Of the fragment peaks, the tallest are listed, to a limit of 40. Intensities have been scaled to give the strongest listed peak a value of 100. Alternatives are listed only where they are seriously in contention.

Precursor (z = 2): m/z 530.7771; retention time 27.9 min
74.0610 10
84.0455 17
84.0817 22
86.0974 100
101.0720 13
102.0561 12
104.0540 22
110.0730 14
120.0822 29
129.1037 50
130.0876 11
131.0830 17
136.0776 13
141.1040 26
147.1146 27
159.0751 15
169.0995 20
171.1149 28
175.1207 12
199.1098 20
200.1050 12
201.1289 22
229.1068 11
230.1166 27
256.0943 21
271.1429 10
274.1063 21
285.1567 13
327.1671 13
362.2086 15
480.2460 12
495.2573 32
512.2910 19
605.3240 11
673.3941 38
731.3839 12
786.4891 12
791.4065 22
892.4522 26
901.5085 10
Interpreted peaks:
147.11 → y1
605.32 → y5
791.41 → y6
892.45 → y7
495.26 → y8^2+
169.10 → b2
129.10 → y1-H2O
130.09 → y1-NH3
141.10 → a2
74.06 → imm T
84.05 → imm E-H2O
84.08 → imm K-NH3
86.10 → imm L/I
102.06 → imm E
Leading candidate: APTWEELSK [firm]
Modifications: none
Chemical formula: C48H73N11O16
Error: +15.0 ppm
Matched intensity: 46%
Bonds covered: 5 of 8
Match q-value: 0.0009
Species: Homo sapiens
Peptide ends: one end was not made by the enzyme
Order taken from the database: E5-S8

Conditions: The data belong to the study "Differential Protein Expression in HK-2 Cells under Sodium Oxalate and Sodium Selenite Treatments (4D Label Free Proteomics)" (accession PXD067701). The biological material was derived from Homo sapiens. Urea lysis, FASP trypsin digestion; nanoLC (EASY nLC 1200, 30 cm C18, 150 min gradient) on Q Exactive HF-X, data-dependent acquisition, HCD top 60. Recorded for this sample: strain: HK-2; material: cells; treatment: sodium oxalate. Enzyme used for proteolysis: trypsin. Acquired with HCD fragmentation.